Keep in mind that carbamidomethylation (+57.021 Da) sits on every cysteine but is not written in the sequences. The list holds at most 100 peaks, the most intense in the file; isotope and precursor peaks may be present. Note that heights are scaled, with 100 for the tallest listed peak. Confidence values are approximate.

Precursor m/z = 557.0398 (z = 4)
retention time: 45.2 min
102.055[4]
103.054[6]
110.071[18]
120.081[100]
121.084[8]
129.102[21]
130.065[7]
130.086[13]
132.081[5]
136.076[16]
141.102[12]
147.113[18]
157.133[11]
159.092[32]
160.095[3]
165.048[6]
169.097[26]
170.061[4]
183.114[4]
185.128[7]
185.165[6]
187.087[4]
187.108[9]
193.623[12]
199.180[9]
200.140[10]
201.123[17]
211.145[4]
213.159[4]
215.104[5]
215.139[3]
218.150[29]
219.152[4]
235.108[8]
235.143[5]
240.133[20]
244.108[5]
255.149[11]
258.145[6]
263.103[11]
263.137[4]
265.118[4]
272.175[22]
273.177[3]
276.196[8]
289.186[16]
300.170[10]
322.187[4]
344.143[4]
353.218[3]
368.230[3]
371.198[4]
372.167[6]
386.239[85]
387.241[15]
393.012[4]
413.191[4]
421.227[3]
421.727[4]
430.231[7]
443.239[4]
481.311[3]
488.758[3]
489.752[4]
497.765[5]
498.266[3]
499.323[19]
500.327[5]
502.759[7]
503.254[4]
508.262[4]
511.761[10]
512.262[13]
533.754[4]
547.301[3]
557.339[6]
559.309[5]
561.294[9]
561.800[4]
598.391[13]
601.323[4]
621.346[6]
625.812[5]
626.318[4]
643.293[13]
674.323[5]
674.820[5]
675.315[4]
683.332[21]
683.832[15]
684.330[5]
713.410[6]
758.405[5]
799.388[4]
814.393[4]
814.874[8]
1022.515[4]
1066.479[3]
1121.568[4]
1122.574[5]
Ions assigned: 147.11: y1 +K, 218.15: y2 +A, 289.19: y3 +A, 386.24: y4 +P, 193.62: y4 2+, 499.32: y5 +L, 1121.57: y10, 561.29: y10 2+, 129.10: y1-H2O, 130.09: y1-NH3, 200.14: y2-H2O, 201.12: y2-NH3, 368.23: y4-H2O, 199.18: a2, 240.13: int. PAA, 353.22: int. LPAA, 110.07: imm(H), 136.08: imm(Y), 159.09: imm(W), 160.10: imm(W) isotope, 219.15: y2 isotope, 387.24: y4 isotope, 500.33: y5 isotope, 561.80: y10 2+ isotope, 1122.57: y10 isotope
Best hit: LIRSGYYHNWIIDGLPAAK, carrying a potassium ion in place of a proton (+37.956 Da) at an undetermined site - about even
Precursor neutral mass: 2224.130 Da

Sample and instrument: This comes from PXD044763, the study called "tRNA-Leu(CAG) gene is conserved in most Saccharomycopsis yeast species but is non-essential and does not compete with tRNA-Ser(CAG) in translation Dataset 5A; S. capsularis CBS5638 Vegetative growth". The biological source of the sample is Saccharomycopsis capsularis. Sample conditions: strain: CBS5638; material: cells; time: 3 days (vegetative growth); medium: YPD agar. The protein sample was treated with trypsin for digestion. Instrument: Q Exactive; fragmentation: HCD.